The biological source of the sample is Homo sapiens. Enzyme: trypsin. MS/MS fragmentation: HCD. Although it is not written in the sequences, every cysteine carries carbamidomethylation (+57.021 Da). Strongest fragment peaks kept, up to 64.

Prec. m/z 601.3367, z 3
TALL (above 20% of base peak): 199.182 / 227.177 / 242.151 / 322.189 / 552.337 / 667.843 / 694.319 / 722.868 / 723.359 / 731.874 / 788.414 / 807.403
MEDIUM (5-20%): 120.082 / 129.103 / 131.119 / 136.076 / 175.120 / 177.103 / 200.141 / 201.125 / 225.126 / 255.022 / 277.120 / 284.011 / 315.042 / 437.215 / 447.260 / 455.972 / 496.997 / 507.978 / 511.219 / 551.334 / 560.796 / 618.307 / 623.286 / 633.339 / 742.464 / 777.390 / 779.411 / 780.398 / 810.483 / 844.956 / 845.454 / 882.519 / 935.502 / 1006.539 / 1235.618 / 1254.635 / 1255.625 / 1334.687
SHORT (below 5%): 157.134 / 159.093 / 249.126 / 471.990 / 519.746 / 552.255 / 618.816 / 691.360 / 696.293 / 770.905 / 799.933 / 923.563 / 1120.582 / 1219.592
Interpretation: LIVQIDNAKLAADDFR
Assignment confidence: high
Calculated mass: 1800.9734 Da
Intensity explained: 56%
Neutral mass: 1800.988 Da
Residues the ladder does not order: V3-I5, A12-D13
Assigned peaks: {"F immonium": 120.08, "y1": 175.12, "a2": 199.18, "AK internal": 200.14, "b2": 227.18, "QI internal": 242.15, "y2": 322.19, "y3": 437.22, "y10 2+": 560.80, "y11 2+": 618.31, "y5": 623.29, "y6": 694.32, "y14-H2O 2+": 779.41, "y14 2+": 788.41, "y7": 807.40, "y15 2+": 844.96, "y15 2+ isotope": 845.45, "y8": 935.50, "y9": 1006.54, "y10": 1120.58, "y11": 1235.62}